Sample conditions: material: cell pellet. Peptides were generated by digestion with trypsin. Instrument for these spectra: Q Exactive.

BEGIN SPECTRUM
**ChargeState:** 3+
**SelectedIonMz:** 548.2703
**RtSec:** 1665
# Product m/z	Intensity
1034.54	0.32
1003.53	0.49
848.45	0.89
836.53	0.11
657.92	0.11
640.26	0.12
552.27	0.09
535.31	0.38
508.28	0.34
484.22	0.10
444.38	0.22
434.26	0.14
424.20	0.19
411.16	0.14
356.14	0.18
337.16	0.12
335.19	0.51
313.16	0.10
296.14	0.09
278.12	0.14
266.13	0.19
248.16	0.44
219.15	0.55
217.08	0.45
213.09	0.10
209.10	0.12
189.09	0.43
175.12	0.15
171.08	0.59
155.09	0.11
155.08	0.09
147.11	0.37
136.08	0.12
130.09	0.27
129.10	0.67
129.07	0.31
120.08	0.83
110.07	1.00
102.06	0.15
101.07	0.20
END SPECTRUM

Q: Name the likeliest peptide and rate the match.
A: TDSAHQPEEITVSTK
Assignment confidence: 0.99

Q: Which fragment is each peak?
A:
y1 +K 147.11
y2 +T 248.16
y3 +S 335.19
y4 +V 434.26
y5 +T 535.31
y9 1003.53
b2 +TD 217.08
b6 640.26
y1-H2O 129.10
y1-NH3 130.09
a2 189.09
int(SAH-H2O) 278.12
int(SAH) 296.14
int(AHQ) 337.16
int(PEE) 356.14
int(DSAH) 411.16
int(SAHQ) 424.20
immonium Q 101.07
immonium E 102.06
immonium H 110.07